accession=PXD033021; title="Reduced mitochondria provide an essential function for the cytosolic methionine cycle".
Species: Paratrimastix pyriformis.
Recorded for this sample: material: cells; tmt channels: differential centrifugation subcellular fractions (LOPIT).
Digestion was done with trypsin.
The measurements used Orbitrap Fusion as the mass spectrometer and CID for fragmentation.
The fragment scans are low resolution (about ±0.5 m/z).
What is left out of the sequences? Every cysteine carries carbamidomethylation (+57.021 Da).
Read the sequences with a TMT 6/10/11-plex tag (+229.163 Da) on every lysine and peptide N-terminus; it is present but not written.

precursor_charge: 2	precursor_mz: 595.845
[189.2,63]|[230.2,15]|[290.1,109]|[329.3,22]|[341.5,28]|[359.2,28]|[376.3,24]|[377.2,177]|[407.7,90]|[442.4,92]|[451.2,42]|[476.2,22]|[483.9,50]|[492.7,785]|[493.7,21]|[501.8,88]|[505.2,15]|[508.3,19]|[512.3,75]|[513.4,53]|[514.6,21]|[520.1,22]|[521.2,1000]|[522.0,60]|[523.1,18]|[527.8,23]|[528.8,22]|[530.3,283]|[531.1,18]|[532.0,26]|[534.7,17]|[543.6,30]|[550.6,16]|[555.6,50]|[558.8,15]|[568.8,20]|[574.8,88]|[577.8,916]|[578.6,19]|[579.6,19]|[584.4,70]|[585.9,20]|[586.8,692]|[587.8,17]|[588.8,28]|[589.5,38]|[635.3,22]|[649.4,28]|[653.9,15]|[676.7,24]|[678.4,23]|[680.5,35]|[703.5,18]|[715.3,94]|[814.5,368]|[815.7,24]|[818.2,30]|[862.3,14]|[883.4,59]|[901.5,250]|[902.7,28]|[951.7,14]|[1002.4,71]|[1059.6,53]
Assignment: VLASDVSTGL
Confidence: confident, 99%
Competing matches: none in contention
PTMs: only the fixed ones
Chemical formula: C49[13C]4H92N11[15N]O18
Monoisotopic mass: 1189.6757 Da
Species: Paratrimastix pyriformis
Peptide ends: one end was not made by the enzyme
Residues whose order the peaks leave open: S4-D5
Matched peaks: {"p-H2O(2+)": 586.8, "b6": 814.5, "b7": 901.5, "y4": 377.2, "y3": 290.1, "b5": 715.3, "b2": 442.4, "b8": 1002.4, "y2": 189.2, "b9": 1059.6, "b3": 513.4, "y4-H2O": 359.2, "b6 iso1": 815.7, "y7": 678.4, "y5": 476.2, "b1": 329.3}